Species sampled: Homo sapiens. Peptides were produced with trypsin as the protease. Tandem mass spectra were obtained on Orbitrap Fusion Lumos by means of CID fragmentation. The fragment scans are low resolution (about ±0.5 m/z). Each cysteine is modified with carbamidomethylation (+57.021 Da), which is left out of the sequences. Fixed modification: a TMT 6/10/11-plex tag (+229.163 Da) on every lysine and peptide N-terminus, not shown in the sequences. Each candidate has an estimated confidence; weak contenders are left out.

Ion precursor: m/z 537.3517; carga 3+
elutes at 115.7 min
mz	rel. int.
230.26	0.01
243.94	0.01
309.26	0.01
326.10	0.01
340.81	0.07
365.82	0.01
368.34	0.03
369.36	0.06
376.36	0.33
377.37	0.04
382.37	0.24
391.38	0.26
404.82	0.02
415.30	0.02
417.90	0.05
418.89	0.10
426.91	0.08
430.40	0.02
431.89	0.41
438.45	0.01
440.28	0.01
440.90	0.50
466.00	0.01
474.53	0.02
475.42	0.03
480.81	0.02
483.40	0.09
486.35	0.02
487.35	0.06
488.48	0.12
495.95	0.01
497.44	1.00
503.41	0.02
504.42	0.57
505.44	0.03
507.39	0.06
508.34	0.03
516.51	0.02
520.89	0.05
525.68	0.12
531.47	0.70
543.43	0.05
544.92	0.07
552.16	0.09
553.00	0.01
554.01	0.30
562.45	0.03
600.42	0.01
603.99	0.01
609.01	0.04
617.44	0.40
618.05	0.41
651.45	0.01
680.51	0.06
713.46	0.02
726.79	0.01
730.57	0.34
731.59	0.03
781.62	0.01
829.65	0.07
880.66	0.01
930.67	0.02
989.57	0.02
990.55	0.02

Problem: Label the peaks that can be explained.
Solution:
m/z 376.36: y1+ +K
m/z 504.42: y2+ +Q
m/z 617.44: y3+ +L
m/z 730.57: y4+ +L
m/z 829.65: y5+ +V
m/z 930.67: y6+ +T
m/z 543.43: b3+ +SLI
m/z 680.51: b4+ +H
m/z 340.81: b4++
m/z 391.38: b5++ +T
m/z 440.90: b6++ +V
m/z 497.44: b7++ +L
m/z 554.01: b8++ +L
m/z 618.05: b9++ +Q
m/z 486.35: y2-H2O+
m/z 487.35: y2-NH3+
m/z 525.68: y7-H2O++
m/z 382.37: b5-H2O++
m/z 488.48: b7-H2O++
m/z 544.92: b8-H2O++
m/z 609.01: b9-H2O++
m/z 431.89: b6-H2O++ or y9+++
m/z 531.47: p-H2O+++
m/z 377.37: y1+ 13C
m/z 505.44: y2+ 13C
m/z 731.59: y4+ 13C

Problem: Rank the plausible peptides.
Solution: SLIHTVLLQK
How sure: 0.99